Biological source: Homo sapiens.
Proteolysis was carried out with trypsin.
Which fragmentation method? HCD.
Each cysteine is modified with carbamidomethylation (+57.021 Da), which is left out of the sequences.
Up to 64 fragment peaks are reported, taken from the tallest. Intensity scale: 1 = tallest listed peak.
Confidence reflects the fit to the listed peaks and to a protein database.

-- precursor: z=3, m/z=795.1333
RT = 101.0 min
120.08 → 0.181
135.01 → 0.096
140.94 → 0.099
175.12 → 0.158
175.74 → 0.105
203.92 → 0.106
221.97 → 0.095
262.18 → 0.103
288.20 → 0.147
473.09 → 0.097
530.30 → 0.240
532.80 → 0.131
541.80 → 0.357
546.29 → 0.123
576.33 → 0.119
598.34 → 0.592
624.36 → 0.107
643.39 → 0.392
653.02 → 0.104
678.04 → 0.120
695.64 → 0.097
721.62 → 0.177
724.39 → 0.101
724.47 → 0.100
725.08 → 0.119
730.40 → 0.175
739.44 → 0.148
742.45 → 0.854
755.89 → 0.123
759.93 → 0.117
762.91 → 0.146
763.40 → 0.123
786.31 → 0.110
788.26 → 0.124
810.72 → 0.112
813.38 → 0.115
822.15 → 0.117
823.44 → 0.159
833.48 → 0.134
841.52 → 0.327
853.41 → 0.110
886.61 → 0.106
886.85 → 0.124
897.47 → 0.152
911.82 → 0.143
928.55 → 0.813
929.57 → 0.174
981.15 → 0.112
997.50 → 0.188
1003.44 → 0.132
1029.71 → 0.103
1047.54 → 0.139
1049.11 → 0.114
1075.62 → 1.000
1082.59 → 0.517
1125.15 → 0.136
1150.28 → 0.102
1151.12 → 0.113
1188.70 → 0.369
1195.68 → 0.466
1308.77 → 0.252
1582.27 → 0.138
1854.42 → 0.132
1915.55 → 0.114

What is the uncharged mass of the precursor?
It is 2382.378 Da, since (m/z − 1.00728) × 3 gives that value.

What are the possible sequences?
{"IRLDIQGTGQLLFSVVINQLR": 0.99}

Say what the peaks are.
120.08 Imm-F, 175.12 y1, 288.20 y2, 530.30 y4, 532.80 b10-H2O(2+), 541.80 b10(2+), 598.34 b11(2+), 643.39 y5, 739.44 b6, 742.45 y6, 841.52 y7, 928.55 y8, 1075.62 y9, 1082.59 b10, 1188.70 y10, 1195.68 b11, 1308.77 b12